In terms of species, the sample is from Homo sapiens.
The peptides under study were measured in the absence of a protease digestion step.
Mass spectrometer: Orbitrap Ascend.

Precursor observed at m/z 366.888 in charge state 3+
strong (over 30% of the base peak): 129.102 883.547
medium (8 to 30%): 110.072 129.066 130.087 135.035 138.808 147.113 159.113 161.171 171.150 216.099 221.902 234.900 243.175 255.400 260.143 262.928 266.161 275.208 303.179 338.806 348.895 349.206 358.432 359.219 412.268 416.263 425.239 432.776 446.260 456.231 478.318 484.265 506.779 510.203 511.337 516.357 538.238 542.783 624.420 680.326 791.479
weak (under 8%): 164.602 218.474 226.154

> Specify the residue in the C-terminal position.
K (lysine).

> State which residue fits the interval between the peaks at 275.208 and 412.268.
It works out to 137.060, which fits histidine (H) (residue mass 137.059).

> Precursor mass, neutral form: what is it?
The m/z less the proton mass (1.00728), all multiplied by 3, is 1097.642 Da.

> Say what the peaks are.
147.113 is y1, 275.208 is y2, 412.268 is y3, 511.337 is y4, 624.420 is y5, 216.099 is b2, 129.102 is y1-H2O, 130.087 is y1-NH3, 478.318 is KIVH internal, 110.072 is H immonium

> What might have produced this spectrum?
SQMKIVHKK, probability 99%

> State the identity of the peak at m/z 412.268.
At m/z 412.268 the ion is y3, which denotes the last 3 residues (HKK), charge 1+.

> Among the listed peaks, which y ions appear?
y1, y2, y3, y4 and y5.

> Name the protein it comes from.
Proline-rich nuclear receptor coactivator 2 (PNRC2, Q9NPJ4), residues 34 to 42.

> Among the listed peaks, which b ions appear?
b2.